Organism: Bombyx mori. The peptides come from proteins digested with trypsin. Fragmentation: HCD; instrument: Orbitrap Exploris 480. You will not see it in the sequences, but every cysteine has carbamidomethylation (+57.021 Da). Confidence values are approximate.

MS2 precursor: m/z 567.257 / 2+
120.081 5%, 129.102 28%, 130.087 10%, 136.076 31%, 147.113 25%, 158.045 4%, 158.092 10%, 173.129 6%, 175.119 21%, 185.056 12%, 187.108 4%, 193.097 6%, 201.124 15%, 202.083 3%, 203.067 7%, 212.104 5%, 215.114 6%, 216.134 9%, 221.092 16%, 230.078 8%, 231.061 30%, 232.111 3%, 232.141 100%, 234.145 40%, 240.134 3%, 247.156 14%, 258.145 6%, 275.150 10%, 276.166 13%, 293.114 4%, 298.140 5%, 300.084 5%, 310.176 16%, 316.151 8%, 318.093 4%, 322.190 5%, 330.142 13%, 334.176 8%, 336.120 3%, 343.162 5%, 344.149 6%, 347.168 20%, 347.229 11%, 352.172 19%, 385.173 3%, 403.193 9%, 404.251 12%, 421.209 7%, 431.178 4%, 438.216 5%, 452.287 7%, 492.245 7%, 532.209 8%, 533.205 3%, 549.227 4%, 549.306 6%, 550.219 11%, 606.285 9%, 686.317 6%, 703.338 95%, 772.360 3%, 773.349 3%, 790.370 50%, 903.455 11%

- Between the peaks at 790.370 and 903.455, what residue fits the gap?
  With a residue mass of 113.084, leucine or isoleucine (L/I) matches the gap of 113.085.

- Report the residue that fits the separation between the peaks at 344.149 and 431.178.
  The spacing comes out at 87.029. That corresponds to serine (S), residue mass 87.032.

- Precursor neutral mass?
  First m/z − 1.00728, then × 2: 1132.499 Da.

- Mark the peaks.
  [(175.119, "y1 +R"), (276.166, "y2 +T"), (492.245, "y4 +SE"), (606.285, "y5 +N"), (703.338, "y6 +P"), (352.172, "y6^2+"), (790.370, "y7 +S"), (903.455, "y8 +L"), (231.061, "b2 +N[+0.9840]D"), (344.149, "b3 +L"), (431.178, "b4 +S"), (158.092, "y1-NH3"), (686.317, "y6-NH3"), (772.360, "y7-H2O"), (773.349, "y7-NH3"), (203.067, "a2"), (316.151, "a3")]

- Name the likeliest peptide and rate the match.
  N[+0.9840]DLSPNSETR
Reliability: 98%
Not ruled out: none